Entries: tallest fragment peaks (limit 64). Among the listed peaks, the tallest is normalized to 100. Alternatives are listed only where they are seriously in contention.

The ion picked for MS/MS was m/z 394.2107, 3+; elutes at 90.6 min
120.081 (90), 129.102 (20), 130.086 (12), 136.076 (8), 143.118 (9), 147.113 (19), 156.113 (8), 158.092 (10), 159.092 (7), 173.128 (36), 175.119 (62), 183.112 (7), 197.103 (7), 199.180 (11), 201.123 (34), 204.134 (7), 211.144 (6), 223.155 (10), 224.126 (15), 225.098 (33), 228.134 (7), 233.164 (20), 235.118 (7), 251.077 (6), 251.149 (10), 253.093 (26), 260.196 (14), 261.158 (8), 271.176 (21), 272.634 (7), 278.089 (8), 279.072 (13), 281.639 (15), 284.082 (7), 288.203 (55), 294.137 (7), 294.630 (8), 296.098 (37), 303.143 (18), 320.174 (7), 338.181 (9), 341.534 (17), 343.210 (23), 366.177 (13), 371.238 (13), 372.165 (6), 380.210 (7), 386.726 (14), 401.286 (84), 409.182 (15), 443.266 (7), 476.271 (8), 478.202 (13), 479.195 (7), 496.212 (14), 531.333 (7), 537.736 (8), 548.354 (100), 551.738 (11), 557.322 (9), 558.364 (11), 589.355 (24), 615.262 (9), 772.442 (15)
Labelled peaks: 175.119 y1 +R, 288.203 y2 +L, 401.286 y3 +I, 548.354 y4 +F, 343.210 y5^2+ +H, 772.442 y6 +S, 386.726 y6^2+, 443.266 y7^2+ +I, 341.534 y8^3+ +H, 296.098 b2 +[Carbamyl]-DH, 409.182 b3 +I, 496.212 b4 +S, 158.092 y1-NH3, 271.176 y2-NH3, 531.333 y4-NH3, 278.089 b2-H2O, 478.202 b4-H2O, 615.262 b5-H2O, 173.128 internal-IS-CO, 183.112 internal-IS-H2O, 197.103 internal-SH-CO, 201.123 internal-IS, 223.155 internal-HI-CO, 225.098 internal-SH, 233.164 internal-FI-CO, 251.149 internal-HI, 261.158 internal-FI, 320.174 internal-HIS-H2O, 338.181 internal-HIS, 372.165 internal-SHF, 120.081 imm. F
What it could be:
1. [Carbamyl]-DHISHFILR [almost certain, 99%]
Formula: C53H81N17O14 | Backbone bonds with an ion: 8 of 8 | Residues the ladder does not order: none

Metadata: The sample was prepared from Homo sapiens. Method-development study that tests isoelectric focusing of peptides on immobilized pH gradient (IPG) strips as a first fractionation dimension for deep shotgun proteomics of HEK293 cells. Different strip types, strip cutting schemes (e.g. 6 versus 24 pieces), peptide loads (25 µg, 250 µg, 1 mg) and elution steps were compared, with unfractionated digests as reference. Sample conditions: run type: fraction series; strain: HEK293; material: cells; dose: 250 µg peptide; fraction: 05. enzyme=trypsin. Fragmented by HCD.